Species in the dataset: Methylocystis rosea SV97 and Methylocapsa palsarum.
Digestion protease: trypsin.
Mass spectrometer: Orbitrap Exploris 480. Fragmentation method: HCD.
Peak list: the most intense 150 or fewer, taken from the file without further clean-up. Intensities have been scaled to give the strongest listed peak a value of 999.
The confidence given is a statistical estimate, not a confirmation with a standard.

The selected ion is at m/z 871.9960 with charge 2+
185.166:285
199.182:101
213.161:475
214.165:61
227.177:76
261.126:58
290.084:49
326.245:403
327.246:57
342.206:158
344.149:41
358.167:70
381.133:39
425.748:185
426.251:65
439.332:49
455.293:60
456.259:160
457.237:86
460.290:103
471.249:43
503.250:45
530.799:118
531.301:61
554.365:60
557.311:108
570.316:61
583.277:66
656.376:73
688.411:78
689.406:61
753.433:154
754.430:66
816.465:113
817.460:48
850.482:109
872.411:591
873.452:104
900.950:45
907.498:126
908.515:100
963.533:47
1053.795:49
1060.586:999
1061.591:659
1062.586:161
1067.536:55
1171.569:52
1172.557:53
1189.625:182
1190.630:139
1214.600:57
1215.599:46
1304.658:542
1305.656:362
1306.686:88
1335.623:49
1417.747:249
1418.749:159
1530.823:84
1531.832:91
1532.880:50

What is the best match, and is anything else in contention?
VLLLDEPFGALDALTR, very high

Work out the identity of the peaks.
185.17 (a2); 199.18 (int(LL-CO)); 213.16 (b2); 214.17 (b2 M+1); 227.18 (int(LL)); 326.25 (b3); 327.25 (b3 M+1); 342.21 (int(LLD)); 439.33 (b4); 455.29 (int(LLLD)); 460.29 (y4); 471.25 (int(LLDE)); 530.80 (y10^2); 531.30 (y10^2 M+1); 554.37 (b5); 557.31 (y5-H2O); 688.41 (y6); 816.47 (y8); 963.53 (y9); 1060.59 (y10); 1061.59 (y10 M+1); 1062.59 (y10 M+2); 1189.63 (y11); 1190.63 (y11 M+1); 1304.66 (y12); 1305.66 (y12 M+1); 1417.75 (y13); 1418.75 (y13 M+1); 1530.82 (y14); 1531.83 (y14 M+1)

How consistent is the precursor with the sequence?
+9.2 ppm, based on a calculated m/z of 871.9880.

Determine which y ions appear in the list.
y4, y6, y8, y9, y10, y11, y12, y13 and y14.